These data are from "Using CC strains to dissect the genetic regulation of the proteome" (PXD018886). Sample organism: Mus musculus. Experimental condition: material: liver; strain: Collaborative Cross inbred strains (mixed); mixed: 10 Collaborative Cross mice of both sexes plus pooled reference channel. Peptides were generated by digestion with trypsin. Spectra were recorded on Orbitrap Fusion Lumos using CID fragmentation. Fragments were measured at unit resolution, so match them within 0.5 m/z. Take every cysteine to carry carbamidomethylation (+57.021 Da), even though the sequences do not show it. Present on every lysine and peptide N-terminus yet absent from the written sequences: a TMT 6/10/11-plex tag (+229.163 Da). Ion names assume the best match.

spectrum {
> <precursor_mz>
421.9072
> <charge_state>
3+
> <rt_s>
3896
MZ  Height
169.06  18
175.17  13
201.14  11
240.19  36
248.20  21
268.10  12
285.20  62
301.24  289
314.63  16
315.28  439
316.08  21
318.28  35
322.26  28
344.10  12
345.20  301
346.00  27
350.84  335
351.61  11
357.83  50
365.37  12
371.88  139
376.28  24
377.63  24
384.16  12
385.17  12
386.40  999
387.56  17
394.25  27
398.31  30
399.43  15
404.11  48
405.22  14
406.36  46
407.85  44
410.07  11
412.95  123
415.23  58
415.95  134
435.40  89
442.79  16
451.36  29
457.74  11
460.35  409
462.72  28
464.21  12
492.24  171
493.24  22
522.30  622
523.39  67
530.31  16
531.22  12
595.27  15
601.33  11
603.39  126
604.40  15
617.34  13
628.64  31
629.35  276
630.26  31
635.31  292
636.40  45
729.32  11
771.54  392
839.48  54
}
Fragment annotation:
* 322.26 = y2 +FR
* 435.40 = y3 +L
* 522.30 = y4 +S
* 635.31 = y5 +I
* 318.28 = y5(2+)
* 386.40 = y6(2+) +H
* 460.35 = y7(2+) +F
* 345.20 = b1 +D
* 492.24 = b2 +F
* 629.35 = b3 +H
* 315.28 = b3(2+)
* 371.88 = b4(2+) +I
* 415.23 = b5(2+) +S
* 301.24 = y7-H2O(3+)
* 406.36 = b5-H2O(2+)
* 462.72 = b6-H2O(2+)
* 415.95 = precursor-H2O(3+)
* 493.24 = b2 isotope
* 523.39 = y4 isotope
* 630.26 = b3 isotope
* 636.40 = y5 isotope
Candidates: {"DFHISLFR": "firm, 99%"}
Modifications: only the fixed ones
Molecular formula: C57[13C]4H91N14[15N]O14
Calculated mass: 1262.6974 Da
Precursor mass error: +1.8 ppm
Cleavages seen: 6 of 7
From protein: Complement C2 (C2, P21180)